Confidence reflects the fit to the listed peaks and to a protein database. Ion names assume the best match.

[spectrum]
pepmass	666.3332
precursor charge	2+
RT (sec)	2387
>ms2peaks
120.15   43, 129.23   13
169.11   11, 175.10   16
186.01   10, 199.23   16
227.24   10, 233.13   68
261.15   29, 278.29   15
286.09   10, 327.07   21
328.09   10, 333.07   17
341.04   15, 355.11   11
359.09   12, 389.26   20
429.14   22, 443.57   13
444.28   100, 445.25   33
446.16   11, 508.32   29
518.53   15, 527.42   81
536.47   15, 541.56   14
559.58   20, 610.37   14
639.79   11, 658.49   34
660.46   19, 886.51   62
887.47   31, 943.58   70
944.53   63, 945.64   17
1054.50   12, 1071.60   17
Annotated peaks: y1 +R (175.10) | y4 +PAT (444.28) | y5 +D (559.58) | y6 +T (660.46) | y8 +PE (886.51) | y9 +G (943.58) | y10 +Q (1071.60) | y10(2+) (536.47) | b2 +FL (261.15) | b3 +Q (389.26) | y10-NH3 (1054.50) | b4-NH3 (429.14) | a2 (233.13) | y4 13C (445.25) | y8 13C (887.47)
Top candidate: FLQGPETDPATR (99%)
Precursor mass error: +0.1 ppm; Bond coverage: 7 of 11; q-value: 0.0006; Precursor neutral mass: 1330.652 Da; Order not shown by the fragments: F1-L2, P5-E6, P9-T11

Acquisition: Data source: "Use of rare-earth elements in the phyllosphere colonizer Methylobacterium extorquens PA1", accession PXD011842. Organism(s): Methylorubrum extorquens PA1. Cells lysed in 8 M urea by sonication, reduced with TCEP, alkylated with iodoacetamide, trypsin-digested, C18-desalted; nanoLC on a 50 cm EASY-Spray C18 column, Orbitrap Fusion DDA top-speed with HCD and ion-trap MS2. The sample: strain: PA1; material: bacterial cells. Digest: trypsin. Precursors were fragmented using HCD; instrument: Orbitrap Fusion. Fragment m/z values are accurate only to about 0.5.